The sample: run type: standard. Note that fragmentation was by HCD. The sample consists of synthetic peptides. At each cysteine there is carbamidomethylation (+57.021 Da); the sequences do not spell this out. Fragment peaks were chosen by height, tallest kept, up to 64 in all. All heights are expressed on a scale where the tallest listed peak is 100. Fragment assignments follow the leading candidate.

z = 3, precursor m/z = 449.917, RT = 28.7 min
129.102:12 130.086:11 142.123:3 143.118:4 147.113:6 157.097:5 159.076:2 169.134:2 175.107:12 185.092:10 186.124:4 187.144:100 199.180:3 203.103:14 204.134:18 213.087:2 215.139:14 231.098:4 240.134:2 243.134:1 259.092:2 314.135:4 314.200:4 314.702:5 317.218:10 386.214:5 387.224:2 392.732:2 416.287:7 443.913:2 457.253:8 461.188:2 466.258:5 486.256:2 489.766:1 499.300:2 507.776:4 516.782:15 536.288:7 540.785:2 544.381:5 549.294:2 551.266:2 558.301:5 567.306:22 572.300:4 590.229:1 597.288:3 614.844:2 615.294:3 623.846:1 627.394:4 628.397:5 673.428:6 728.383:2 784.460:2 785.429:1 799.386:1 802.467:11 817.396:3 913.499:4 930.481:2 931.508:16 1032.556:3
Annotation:
mz,ion
147.113,y1
204.134,y2
317.218,y3
416.287,y4
544.381,y5
673.428,y6
802.467,y7
931.508,y8
466.258,y8++
1032.556,y9
516.782,y9++
567.306,y10++
623.846,y11++
215.139,b2
129.102,y1-H2O
130.086,y1-NH3
186.124,y2-H2O
784.460,y7-H2O
392.732,y7-H2O++
913.499,y8-H2O
457.253,y8-H2O++
507.776,y9-H2O++
558.301,y10-H2O++
614.844,y11-H2O++
187.144,a2
443.913,p-H2O+++
175.107,int TT-CO
185.092,int TT-H2O
203.103,int TT
213.087,int TE-H2O
231.098,int TE
259.092,int EE
461.188,int TTEE
486.256,int EEKV
Suggested sequence: TLTTEEEKVLGK
How sure: 0.99
Modified residues: none
Elemental formula: C58H102N14O22
Theoretical neutral mass: 1346.7293 Da
Cleavages seen: 11 of 11